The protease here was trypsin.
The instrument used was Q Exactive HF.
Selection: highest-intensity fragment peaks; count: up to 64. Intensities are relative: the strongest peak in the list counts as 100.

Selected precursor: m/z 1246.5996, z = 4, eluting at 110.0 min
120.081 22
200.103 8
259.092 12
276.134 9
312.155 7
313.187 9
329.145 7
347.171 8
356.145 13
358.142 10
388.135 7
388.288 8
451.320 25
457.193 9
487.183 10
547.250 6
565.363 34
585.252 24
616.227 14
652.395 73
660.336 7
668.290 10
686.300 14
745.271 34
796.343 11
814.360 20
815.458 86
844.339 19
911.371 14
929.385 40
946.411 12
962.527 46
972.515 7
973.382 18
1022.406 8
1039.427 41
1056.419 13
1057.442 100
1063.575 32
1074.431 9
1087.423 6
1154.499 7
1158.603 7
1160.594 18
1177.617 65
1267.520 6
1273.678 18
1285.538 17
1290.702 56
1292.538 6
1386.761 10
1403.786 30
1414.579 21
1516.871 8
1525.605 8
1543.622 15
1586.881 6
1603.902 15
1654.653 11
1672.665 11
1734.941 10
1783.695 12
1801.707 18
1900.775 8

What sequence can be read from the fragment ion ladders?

The neutral mass of the precursor (m/z 1246.5996, 4+) is 4982.369 Da.

y-ion ladder, read starting at the C-terminus, from H2O plus a proton (19.018):
y1 451.320: +432.302 = K(+304.21)
y2 565.363: +114.043 = N
y3 652.395: +87.032 = S
y4 815.458: +163.063 = Y
y5 962.527: +147.069 = F
y6 1063.575: +101.048 = T
y7 1177.617: +114.042 = N
y8 1290.702: +113.085 = L/I
y9 1403.786: +113.084 = L/I
y10 1516.871: +113.085 = L/I
y11 1603.902: +87.031 = S
y12 1734.941: +131.039 = M
Whole peptide (MH+) minus the last y ion: 3248.44 = an unassigned stretch

b series read N-terminus first; origin at a proton (1.007):
b? 356.145: +355.138 = an unassigned stretch
b? 457.193: +101.048 = T
b? 585.252: +128.059 = Q
b? 686.300: +101.048 = T
b? 814.360: +128.060 = Q
b? 929.385: +115.025 = D
b? 1057.442: +128.057 = Q
b? 1154.499: +97.057 = P
b? 1285.538: +131.039 = M
b? 1414.579: +129.041 = E
b? 1543.622: +129.043 = E
b? 1672.665: +129.043 = E
b? 1801.707: +129.042 = E
b? 1900.775: +99.068 = V

Given the precursor mass, the b ion at 1900.775 and the y ion at 1734.941 break bonds that are 1348.67 apart: an unassigned stretch

Putting the steps together: [gap 355.138]TQTQDQPMEEEEV[gap 1348.67]MSLLLNTFYSNK(+304.21). This is not a full sequence. Any L could be I.

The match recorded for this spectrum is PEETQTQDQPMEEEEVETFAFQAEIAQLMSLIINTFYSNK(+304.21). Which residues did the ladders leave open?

PEE accounts for the 355.138 gap (calc. 355.138).
ETFAFQAEIAQL accounts for the 1348.67 gap (calc. 1348.666).
The whole peptide comes to 4982.369 Da, against 4982.369 measured.

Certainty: confident, 99%
Interpreted peaks: 120.081 (immonium F) | 200.103 (internal QA) | 259.092 (internal EE) | 276.134 (internal FQ) | 313.187 (internal IAQ) | 329.145 (internal QAE) | 347.171 (internal AFQ) | 356.145 (b3) | 358.142 (internal PME) | 388.135 (internal EEE) | 451.320 (y1) | 457.193 (b4) | 487.183 (internal PMEE) | 565.363 (y2) | 585.252 (b5) | 616.227 (internal PMEEE) | 652.395 (y3) | 668.290 (b6-H2O) | 686.300 (b6) | 745.271 (internal PMEEEE) | 796.343 (b7-H2O) | 814.360 (b7) | 815.458 (y4) | 911.371 (b8-H2O) | 929.385 (b8) | 962.527 (y5) | 1039.427 (b9-H2O) | 1057.442 (b9) | 1063.575 (y6) | 1154.499 (b10) | 1160.594 (y7-NH3) | 1177.617 (y7) | 1267.520 (b11-H2O) | 1273.678 (y8-NH3) | 1285.538 (b11) | 1290.702 (y8) | 1386.761 (y9-NH3) | 1403.786 (y9) | 1414.579 (b12) | 1516.871 (y10) | 1525.605 (b13-H2O) | 1543.622 (b13) | 1586.881 (y11-NH3) | 1603.902 (y11) | 1654.653 (b14-H2O) | 1672.665 (b14) | 1734.941 (y12) | 1783.695 (b15-H2O) | 1801.707 (b15) | 1900.775 (b16)